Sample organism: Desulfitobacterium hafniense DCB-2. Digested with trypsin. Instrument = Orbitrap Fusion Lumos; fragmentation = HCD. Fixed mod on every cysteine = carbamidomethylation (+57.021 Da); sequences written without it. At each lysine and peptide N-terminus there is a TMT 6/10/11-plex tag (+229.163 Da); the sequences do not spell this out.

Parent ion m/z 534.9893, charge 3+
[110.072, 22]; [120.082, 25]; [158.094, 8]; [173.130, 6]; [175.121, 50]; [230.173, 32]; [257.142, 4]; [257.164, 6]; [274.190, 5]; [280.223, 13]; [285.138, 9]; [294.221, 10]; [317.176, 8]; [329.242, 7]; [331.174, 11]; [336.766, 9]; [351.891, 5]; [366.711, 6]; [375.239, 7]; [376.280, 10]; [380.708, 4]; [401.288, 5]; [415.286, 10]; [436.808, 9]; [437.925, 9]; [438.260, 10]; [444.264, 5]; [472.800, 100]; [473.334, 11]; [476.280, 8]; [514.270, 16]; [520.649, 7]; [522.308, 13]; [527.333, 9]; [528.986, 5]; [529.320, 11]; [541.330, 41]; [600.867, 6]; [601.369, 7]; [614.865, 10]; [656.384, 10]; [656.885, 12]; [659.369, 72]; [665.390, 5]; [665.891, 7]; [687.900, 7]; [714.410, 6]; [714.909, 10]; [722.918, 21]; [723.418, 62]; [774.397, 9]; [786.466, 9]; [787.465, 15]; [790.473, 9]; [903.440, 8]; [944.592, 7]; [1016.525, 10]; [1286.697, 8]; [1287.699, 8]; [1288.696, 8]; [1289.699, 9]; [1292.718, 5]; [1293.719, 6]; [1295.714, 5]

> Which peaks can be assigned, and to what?
y1 at 175.121; y2 at 274.190; y3 at 375.239; y4 at 522.308; y5 at 659.369; y6 at 774.397; y7 at 903.440; y8 at 1016.525; b1²⁺ at 294.221; b3²⁺ at 415.286; b4 at 944.592; b4²⁺ at 472.800; b5²⁺ at 541.330; b6²⁺ at 614.865; b7²⁺ at 665.390; y1-NH3 at 158.094; y2-NH3 at 257.164; b7-H2O²⁺ at 656.384; precursor-H2O³⁺ at 528.986; internal HF-CO at 257.142; internal HF at 285.138; imm(H) at 110.072; imm(F) at 120.082; whole tag at 230.173; b7-H2O²⁺ M+1 at 656.885; b7²⁺ M+1 at 665.891

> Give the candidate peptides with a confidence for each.
KIEDHFTVR, probability 99%

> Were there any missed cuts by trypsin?
The peptide has 1, after K1.

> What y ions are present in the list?
y1, y2, y3, y4, y5, y6, y7 and y8.